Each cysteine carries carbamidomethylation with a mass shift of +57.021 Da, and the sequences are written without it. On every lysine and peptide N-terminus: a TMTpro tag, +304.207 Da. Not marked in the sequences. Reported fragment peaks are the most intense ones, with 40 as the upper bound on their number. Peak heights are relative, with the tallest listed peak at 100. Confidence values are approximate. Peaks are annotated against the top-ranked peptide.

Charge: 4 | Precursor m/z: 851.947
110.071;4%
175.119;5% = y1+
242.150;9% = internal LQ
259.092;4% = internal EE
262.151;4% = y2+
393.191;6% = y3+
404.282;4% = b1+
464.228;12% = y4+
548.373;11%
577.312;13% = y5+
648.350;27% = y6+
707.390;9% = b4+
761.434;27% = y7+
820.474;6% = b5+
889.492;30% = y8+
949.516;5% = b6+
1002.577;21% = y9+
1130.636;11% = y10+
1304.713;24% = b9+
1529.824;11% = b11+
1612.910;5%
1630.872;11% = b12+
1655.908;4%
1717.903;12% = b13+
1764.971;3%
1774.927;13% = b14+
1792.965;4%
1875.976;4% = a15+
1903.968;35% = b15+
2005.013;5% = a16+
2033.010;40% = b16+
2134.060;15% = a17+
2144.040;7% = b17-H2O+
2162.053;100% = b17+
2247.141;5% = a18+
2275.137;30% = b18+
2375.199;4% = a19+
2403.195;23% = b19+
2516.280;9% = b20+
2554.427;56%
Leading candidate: VSSELEQARPQTSGEEELQLQLALAMSR
Confidence: 99%
PTMs: only the fixed ones
Share of listed intensity explained: 86%
Backbone bonds with an ion: 22 of 27
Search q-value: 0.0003
Protein match: Epsin-2 (Epn2, Q9Z1Z3)
Residues whose order the peaks leave open: S2-E4, Q7-R9, P10-Q11

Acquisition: Organism(s): Rattus norvegicus. Experimental condition: material: hippocampus; time: aged (70 weeks old at start); tmt mix: ethanol gavage and water gavage rats; fraction: 18. The peptides result from digestion with trypsin. The spectra were recorded on Q Exactive HF.